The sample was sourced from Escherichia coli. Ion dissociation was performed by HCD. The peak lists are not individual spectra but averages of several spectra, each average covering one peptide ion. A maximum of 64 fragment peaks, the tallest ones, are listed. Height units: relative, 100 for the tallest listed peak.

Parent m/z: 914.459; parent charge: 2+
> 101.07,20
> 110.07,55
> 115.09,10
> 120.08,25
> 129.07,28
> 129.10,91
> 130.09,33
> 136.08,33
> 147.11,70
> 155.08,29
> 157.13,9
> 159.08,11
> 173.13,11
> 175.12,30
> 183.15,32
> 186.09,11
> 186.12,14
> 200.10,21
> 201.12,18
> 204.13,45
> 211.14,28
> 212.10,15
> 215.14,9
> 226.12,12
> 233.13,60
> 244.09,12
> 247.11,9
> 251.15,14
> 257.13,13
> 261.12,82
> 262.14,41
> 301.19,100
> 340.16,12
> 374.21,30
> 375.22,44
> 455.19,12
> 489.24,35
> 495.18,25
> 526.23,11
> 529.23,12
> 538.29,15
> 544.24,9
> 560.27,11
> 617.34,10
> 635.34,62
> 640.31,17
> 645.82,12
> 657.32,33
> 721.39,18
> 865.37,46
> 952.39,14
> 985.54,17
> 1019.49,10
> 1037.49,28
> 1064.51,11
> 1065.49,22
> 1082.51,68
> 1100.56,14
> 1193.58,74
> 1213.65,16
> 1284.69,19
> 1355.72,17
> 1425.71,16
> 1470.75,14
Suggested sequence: AGAGTDAAIDSLKPYLDK with a sodium ion in place of a proton (+21.982 Da); the site is not settled [fair] / AGAGTDAAIDSIKPYLDK with a sodium ion in place of a proton (+21.982 Da) (unlocalised) [speculative]
Peaks accounted for (first sequence): 101.07: a2 | 129.07: b2 | 129.10: y1-H2O | 130.09: y1-NH3 | 136.08: immonium Y | 147.11: y1 | 159.08: internal GT | 173.13: internal SL-CO | 186.09: internal GAG | 200.10: b3 | 201.12: internal SL | 233.13: internal PY-CO | 257.13: b4 | 261.12: internal PY | 262.14: y2 | 340.16: b5-H2O | 374.21: internal PYL | 375.22: y3 | 455.19: b6-H2O | 489.24: internal PYLD | 526.23: b7-H2O | 538.29: y4 | 544.24: b7 | 617.34: y5-H2O | 635.34: y5 | 645.82: b14++ | 865.37: b10 | 952.39: b11 | 1037.49: a12 | 1065.49: b12 | 1100.56: y9 | 1193.58: b13 | 1213.65: y10 | 1284.69: y11 | 1355.72: y12 | 1470.75: y13